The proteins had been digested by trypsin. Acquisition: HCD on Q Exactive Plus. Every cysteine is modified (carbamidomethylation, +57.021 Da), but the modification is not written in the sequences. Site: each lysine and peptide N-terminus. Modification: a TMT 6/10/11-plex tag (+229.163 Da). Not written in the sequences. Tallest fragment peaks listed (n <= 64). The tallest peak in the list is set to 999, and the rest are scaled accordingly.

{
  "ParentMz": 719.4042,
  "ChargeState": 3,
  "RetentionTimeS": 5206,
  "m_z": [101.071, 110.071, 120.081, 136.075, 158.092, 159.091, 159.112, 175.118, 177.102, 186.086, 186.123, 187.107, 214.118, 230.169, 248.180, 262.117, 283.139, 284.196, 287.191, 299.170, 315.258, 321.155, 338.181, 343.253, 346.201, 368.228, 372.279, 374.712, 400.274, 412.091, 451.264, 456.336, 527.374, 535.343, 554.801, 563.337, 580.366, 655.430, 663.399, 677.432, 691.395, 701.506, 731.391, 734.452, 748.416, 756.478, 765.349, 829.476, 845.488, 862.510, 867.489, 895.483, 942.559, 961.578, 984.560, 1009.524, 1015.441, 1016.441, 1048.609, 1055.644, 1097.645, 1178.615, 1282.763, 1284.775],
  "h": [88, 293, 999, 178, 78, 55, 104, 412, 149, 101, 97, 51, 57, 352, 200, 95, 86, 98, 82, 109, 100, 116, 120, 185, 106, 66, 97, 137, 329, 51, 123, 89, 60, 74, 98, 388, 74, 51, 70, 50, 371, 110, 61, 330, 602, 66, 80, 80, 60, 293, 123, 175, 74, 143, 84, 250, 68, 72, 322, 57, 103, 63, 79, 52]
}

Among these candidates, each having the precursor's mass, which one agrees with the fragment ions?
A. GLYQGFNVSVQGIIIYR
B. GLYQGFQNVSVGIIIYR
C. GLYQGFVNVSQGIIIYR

Candidate A. Matches among the b and y ions: 15 for A, 11 for B and 13 for C.

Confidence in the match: very strong
Matched peaks: Imm-F at 120.081, b5 at 748.416, y1 at 175.118, b3 at 563.337, b4 at 691.395, cleaved tag at 230.169, y6 at 734.452, b2 at 400.274, y9 at 1048.609, y7 at 862.510, b7 at 1009.524, Imm-Y at 136.075, b6 at 895.483, y8 at 961.578, y3 at 451.264, a6 at 867.489, y2 at 338.181, y2-NH3 at 321.155, int QGI at 299.170, int VS-CO at 159.112, int QG at 186.086, int GII at 284.196, a2 at 372.279, int NV-CO at 186.123, int FN at 262.117, Imm-Q at 101.071, b1 at 287.191, y1-NH3 at 158.092, a3 at 535.343, a4 at 663.399, b5-NH3 at 731.391, y7-NH3 at 845.488, int NV at 214.118, int VS at 187.107, y5 at 677.432